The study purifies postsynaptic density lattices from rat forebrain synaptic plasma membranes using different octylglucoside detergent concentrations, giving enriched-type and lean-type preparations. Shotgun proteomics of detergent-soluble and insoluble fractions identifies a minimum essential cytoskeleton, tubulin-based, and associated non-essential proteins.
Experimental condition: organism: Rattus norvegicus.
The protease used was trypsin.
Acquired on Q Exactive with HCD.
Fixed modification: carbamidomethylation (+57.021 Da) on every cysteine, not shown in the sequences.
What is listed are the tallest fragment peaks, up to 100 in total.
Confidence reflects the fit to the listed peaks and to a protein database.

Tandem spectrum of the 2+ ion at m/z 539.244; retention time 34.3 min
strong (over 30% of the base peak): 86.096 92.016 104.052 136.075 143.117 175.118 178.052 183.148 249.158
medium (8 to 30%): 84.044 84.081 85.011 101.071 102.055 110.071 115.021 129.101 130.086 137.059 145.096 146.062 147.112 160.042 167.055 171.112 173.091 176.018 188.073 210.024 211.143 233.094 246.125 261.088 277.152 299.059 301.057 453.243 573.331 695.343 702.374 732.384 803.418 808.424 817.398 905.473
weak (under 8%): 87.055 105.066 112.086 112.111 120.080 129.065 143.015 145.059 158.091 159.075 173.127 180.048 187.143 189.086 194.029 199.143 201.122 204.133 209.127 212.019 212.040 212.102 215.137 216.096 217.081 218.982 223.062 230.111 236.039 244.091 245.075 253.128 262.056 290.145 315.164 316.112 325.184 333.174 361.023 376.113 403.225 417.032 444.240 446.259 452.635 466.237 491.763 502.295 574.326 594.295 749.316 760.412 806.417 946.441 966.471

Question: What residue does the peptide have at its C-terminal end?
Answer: R (arginine).

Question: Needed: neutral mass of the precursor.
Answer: 1076.473 Da [(m/z − 1.00728) × 2].

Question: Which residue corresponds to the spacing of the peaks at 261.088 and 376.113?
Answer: The residue matching the gap of 115.025 is aspartate (D), residue mass 115.027.

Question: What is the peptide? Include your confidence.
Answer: MEDEAVLDR (0.99)

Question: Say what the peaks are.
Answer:
ion	m/z
y1	175.118
y2	290.145
y3	403.225
y4	502.295
y5	573.331
y6	702.374
y7	817.398
y8	946.441
b2	261.088
b3	376.113
y1-NH3	158.091
a2	233.094
internal DEA	316.112
Imm-E-H2O	84.044
Imm-L/I	86.096
Imm-E	102.055
Imm-M	104.052
Imm-R-NH3	112.086

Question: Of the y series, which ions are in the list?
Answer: y1, y2, y3, y4, y5, y6, y7 and y8.

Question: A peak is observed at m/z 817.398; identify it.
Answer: The ion at m/z 817.398 is y7, corresponding to the last 7 residues (DEAVLDR), charge 1+.